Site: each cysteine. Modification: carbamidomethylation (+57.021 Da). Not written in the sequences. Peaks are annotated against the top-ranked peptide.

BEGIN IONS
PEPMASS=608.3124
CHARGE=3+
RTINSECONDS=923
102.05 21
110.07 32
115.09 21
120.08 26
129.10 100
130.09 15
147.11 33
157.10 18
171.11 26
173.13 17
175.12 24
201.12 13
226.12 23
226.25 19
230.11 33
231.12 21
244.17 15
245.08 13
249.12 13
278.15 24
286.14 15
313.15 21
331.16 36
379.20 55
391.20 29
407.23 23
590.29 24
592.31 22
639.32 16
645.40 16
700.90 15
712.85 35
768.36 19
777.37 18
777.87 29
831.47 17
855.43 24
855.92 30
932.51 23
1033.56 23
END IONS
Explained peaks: 147.11 is y1 | 645.40 is y5 | 831.47 is y7 | 932.51 is y8 | 1033.56 is y9 | 639.32 is y11^2 | 712.85 is y12^2 | 777.37 is y13^2 | 855.43 is y15^2 | 171.11 is b2 | 129.10 is y1-H2O | 130.09 is y1-NH3 | 407.23 is y7-H2O^2 | 768.36 is y13-H2O^2 | 286.14 is internal-GVE | 102.05 is immonium E | 120.08 is immonium F | 777.87 is y13^2 13C | 855.92 is y15^2 13C
Candidates, best first:
1. LGVEFDETTADDRKVK | confident, 99%
Molecular formula: C78H127N21O29
Calculated mass: 1821.9109 Da
Mass error: +2.5 ppm
Explained intensity: 51%
Cleavages seen: 10 of 15
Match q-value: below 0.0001
Protein match: Fatty acid-binding protein, heart (FABP3, P05413)
Protein's organism: Homo sapiens
Observed mass: 1821.915 Da
Residues the ladder does not order: D6-E7, A10-D11, D12-V15

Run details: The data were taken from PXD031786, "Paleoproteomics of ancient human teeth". Material from Homo sapiens was analysed. The sample: material: ancient tooth. Digestion protease: trypsin. Spectra from Orbitrap Exploris 480.